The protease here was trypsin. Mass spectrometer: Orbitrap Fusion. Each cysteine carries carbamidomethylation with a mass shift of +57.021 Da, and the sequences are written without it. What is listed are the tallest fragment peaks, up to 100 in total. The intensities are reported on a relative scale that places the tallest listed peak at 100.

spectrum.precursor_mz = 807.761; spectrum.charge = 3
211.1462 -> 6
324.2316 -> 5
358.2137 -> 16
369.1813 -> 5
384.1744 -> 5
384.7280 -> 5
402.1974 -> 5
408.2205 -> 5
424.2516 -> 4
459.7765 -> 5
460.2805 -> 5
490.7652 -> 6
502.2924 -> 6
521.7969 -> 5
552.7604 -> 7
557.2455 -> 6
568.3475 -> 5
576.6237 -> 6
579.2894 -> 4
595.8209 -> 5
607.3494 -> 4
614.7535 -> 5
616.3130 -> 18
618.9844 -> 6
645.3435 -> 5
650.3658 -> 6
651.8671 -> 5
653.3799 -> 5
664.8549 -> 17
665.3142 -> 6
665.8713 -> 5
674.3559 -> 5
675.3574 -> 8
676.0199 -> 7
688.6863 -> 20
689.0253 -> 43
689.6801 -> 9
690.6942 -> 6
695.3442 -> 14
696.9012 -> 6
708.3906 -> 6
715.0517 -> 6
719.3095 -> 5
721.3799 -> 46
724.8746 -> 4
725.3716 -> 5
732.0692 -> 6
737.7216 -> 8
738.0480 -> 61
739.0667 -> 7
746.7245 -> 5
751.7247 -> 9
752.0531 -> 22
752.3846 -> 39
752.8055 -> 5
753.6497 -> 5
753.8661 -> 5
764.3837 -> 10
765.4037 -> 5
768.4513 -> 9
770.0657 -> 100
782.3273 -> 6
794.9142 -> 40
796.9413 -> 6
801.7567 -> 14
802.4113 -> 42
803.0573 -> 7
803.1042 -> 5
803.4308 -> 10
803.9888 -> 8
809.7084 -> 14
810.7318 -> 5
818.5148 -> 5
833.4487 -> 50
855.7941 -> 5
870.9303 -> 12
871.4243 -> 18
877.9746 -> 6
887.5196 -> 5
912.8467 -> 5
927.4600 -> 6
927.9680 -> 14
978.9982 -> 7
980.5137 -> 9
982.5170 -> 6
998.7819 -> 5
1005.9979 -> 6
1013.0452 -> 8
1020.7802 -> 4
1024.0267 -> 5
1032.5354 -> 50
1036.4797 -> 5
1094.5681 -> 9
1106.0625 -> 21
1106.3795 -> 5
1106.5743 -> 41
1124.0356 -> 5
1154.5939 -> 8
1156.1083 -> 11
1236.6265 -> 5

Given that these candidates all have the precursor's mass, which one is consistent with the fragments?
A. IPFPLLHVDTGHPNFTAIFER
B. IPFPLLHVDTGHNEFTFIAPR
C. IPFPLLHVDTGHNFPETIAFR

IPFPLLHVDTGHNFPETIAFR, listed as C. Series b and y, matched ions: 13 for A, 16 for B and 19 for C.

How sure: near certain, 99%
Assigned peaks:
211.1462  b2
358.2137  b3
408.2205  y7-H2O^2
490.7652  y8^2
568.3475  b5
595.8209  b11^2
607.3494  y5
616.3130  y10^2
688.6863  y18^3
689.0253  y18^3 M+1
695.3442  y12^2
721.3799  b13^2
770.0657  y20^3
794.9142  b14^2
801.7567  precursor-H2O^3
802.4113  y14^2
833.4487  y7
870.9303  y15^2
871.4243  y15^2 M+1
927.4600  y16^2
980.5137  y8
1024.0267  y18-NH3^2
1032.5354  y18^2
1094.5681  y9
1106.0625  y19^2
1154.5939  y20^2